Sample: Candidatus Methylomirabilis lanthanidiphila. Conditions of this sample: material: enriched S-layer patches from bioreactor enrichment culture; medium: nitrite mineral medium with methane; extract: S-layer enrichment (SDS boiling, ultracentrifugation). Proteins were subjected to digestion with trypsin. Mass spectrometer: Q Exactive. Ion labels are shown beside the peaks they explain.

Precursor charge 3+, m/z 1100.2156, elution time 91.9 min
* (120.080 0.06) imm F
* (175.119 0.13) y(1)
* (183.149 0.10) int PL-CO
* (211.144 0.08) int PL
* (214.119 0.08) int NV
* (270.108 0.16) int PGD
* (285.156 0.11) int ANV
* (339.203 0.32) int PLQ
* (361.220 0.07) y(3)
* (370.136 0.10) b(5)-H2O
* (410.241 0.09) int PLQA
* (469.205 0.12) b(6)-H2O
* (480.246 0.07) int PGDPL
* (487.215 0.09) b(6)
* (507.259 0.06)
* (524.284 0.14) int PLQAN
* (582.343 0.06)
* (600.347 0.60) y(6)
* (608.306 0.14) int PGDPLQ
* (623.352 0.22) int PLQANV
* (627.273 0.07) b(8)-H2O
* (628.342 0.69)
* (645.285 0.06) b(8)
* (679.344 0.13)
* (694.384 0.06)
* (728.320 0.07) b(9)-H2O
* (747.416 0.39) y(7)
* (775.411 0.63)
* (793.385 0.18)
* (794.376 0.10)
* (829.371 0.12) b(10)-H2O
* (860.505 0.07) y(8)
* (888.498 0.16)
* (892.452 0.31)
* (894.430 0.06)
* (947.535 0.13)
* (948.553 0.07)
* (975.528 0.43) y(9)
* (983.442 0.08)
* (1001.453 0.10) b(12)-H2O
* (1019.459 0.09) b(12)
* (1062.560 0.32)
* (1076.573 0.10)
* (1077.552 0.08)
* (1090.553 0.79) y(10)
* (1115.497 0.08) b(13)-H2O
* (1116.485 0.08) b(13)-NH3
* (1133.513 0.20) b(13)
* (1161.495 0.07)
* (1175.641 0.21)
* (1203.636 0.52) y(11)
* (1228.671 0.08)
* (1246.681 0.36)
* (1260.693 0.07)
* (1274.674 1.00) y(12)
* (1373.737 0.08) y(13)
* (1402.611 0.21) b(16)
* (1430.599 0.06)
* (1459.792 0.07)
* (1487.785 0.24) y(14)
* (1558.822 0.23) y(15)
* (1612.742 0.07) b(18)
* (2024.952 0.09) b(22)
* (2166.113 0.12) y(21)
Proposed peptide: SADGGVSATTTANPGDPLQANVAIDS[+27.9949]LFPAASVR
ID confidence: 60%
Could also be: SADGGVSATTTANPGDPLQANVAIDSLFPAAS[+27.9949]VR, 5%
Localization is not certain.
Observed mass: 3297.625 Da